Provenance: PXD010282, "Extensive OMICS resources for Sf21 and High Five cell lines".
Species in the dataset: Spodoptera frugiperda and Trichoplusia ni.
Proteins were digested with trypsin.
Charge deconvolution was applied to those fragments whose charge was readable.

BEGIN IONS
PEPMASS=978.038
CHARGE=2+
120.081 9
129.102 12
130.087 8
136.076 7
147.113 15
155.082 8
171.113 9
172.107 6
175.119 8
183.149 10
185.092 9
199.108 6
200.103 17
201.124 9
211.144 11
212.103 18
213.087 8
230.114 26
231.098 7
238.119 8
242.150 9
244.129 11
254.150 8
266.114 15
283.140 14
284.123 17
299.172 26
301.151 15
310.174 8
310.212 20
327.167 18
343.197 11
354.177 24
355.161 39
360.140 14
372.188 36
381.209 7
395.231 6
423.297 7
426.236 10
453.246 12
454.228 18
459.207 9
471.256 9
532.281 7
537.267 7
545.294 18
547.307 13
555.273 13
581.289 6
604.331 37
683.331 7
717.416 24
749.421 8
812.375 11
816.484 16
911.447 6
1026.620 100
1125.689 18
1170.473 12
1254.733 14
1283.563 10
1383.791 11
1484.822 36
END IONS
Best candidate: QTAAVTEEVPIVIGGETIK - near certain, 99%
Modified residues: none
Molecular formula: C86H147N21O30
Matched intensity: 73%
Protein match: Multifunctional fusion protein (LOC118262586, A0A9R0EFD5)
Protein positions: 57-75
Organism: Spodoptera frugiperda
Order not shown by the fragments: Q1-T2, T6-E7, P10-I11, G15-I18
Marked peaks: 147.113 y1, 547.307 y5, 604.331 y6, 717.416 y7, 816.484 y8, 1026.620 y10, 1125.689 y11, 1254.733 y12, 1484.822 y14, 230.114 b2, 301.151 b3, 372.188 b4, 471.256 b5, 129.102 y1-H2O, 130.087 y1-NH3, 212.103 b2-H2O, 213.087 b2-NH3, 283.140 b3-H2O, 284.123 b3-NH3, 354.177 b4-H2O, 355.161 b4-NH3, 453.246 b5-H2O, 454.228 b5-NH3, 555.273 b6-NH3, 683.331 b7-H2O, 812.375 b8-H2O, 911.447 b9-H2O, 171.113 internal-AV, 183.149 internal-PI-CO, 201.124 internal-VT, 211.144 internal-PI, 231.098 internal-TE, 242.150 internal-AAV, 244.129 internal-TAA, 310.212 internal-VPI, 343.197 internal-TAAV, 360.140 internal-TEE, 423.297 internal-PIVI, 459.207 internal-VTEE